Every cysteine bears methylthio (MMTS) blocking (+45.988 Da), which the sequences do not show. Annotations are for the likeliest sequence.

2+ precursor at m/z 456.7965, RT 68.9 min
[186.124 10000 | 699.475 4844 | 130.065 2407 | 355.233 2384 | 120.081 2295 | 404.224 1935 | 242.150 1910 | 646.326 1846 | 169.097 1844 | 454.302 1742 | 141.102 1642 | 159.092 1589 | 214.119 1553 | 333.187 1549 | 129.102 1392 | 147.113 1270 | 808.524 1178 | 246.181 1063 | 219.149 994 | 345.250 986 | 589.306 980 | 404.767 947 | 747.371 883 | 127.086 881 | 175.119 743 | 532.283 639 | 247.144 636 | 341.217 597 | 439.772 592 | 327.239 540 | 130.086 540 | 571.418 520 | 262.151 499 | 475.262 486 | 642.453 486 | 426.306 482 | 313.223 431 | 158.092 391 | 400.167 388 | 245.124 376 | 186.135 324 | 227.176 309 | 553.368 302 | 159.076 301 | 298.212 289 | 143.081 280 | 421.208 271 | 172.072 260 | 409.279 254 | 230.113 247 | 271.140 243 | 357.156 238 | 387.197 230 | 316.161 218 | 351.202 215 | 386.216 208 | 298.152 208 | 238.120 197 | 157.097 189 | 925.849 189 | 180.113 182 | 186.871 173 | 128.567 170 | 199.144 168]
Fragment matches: 147.113 (y1); 246.181 (y2); 345.250 (y3); 571.418 (y5); 642.453 (y6); 699.475 (y7); 214.119 (b2); 271.140 (b3); 129.102 (y1-H2O); 130.086 (y1-NH3); 327.239 (y3-H2O); 186.124 (a2); 242.150 (int. GAL); 298.212 (int. ALL); 341.217 (int. VGAL); 355.233 (int. GALL)
Sequence: NVGALLVVK
Match confidence: 99%
Modifications: none; Chemical formula: C42H77N11O11; Calculated monoisotopic mass: 911.5804 Da; Error: -2.1 ppm; Backbone bonds with an ion: 6 of 8; Source protein: CBS domain-containing protein (AXG93_4751s1240, A0A176VE52)

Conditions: The sample was sourced from Marchantia polymorpha. Peptides were produced with trypsin as the protease. The peptide ions were fragmented by HCD; the mass spectrometer was Orbitrap Exploris 480.